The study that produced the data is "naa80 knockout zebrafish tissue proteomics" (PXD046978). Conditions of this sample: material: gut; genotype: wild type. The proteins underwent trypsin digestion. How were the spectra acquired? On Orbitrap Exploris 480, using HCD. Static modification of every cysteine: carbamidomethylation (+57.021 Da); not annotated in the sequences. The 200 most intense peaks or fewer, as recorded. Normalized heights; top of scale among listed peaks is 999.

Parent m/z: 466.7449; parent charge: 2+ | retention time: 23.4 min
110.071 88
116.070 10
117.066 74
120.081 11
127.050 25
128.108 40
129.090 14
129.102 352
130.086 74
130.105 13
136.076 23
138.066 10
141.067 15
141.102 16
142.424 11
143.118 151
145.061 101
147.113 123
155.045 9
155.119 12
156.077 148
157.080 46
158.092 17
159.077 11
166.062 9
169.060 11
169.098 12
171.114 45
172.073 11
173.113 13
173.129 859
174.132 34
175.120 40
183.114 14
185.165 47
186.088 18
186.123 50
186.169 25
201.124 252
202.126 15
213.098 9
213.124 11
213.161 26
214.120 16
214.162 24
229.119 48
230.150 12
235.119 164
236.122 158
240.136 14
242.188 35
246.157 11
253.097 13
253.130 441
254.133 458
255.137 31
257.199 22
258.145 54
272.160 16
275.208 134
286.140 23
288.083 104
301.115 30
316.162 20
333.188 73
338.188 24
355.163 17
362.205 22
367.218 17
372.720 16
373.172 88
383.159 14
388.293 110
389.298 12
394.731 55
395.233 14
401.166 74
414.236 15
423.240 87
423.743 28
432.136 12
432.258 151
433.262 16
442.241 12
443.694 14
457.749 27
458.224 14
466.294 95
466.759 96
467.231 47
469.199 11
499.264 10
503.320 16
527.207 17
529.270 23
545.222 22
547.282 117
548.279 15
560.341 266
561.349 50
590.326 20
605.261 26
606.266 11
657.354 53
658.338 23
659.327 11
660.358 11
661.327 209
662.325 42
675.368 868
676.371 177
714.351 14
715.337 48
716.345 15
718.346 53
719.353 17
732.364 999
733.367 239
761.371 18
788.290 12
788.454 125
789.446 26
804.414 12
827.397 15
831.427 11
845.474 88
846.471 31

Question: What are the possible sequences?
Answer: TVANDVSAR
Confidence: very high, 99%
Alternatives: none close

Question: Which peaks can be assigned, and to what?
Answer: 158.092 -> y1-NH3+, 173.129 -> a2+, 174.132 -> a2+ isotope, 175.120 -> y1+, 183.114 -> b2-H2O+, 201.124 -> b2+, 202.126 -> b2+ isotope, 240.136 -> internal VSA-H2O, 246.157 -> y2+, 258.145 -> internal VSA, 272.160 -> b3+, 301.115 -> internal AND, 316.162 -> y3-NH3+, 333.188 -> y3+, 373.172 -> internal DVSA, 432.258 -> y4+, 433.262 -> y4+ isotope, 458.224 -> precursor-NH3++, 529.270 -> y5-H2O+, 547.282 -> y5+, 661.327 -> y6+, 662.325 -> y6+ isotope, 714.351 -> y7-H2O+, 715.337 -> y7-NH3+, 716.345 -> y7-NH3+ isotope, 732.364 -> y7+, 733.367 -> y7+ isotope, 831.427 -> y8+

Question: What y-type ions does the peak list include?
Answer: y1, y2, y3, y4, y5, y6, y7 and y8.